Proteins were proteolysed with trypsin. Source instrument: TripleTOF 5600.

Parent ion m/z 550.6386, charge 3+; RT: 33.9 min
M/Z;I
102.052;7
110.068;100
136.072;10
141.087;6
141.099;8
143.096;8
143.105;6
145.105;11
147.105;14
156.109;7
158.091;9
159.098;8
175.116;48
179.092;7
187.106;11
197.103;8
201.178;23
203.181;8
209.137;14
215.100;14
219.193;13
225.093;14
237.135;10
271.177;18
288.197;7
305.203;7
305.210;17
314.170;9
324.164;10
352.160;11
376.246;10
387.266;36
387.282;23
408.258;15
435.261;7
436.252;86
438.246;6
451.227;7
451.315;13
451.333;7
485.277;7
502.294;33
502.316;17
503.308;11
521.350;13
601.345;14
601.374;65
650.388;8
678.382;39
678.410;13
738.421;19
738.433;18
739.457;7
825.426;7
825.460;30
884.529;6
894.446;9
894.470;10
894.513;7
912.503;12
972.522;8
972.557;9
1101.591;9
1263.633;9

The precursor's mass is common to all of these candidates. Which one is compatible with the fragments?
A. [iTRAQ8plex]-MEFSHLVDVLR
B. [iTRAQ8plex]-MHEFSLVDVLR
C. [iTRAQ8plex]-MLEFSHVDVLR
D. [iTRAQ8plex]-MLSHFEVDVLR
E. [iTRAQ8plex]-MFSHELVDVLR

C

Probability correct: 99%
Explained peaks:
- 158.09: y1-17
- 175.12: y1
- 187.11: internal VD-28
- 215.10: internal VD
- 237.14: internal HV
- 271.18: y2-17
- 305.21: tag ion
- 314.17: internal VDV
- 324.16: internal SHV
- 352.16: internal HVD
- 387.27: y3
- 408.26: a1
- 436.25: b1
- 451.23: internal HVDV
- 485.28: y4-17
- 502.29: y4
- 521.35: a2
- 601.37: y5
- 650.39: a3
- 678.38: b3
- 738.42: y6
- 825.46: b4
- 894.47: b5-18
- 972.52: y8
- 1263.63: b8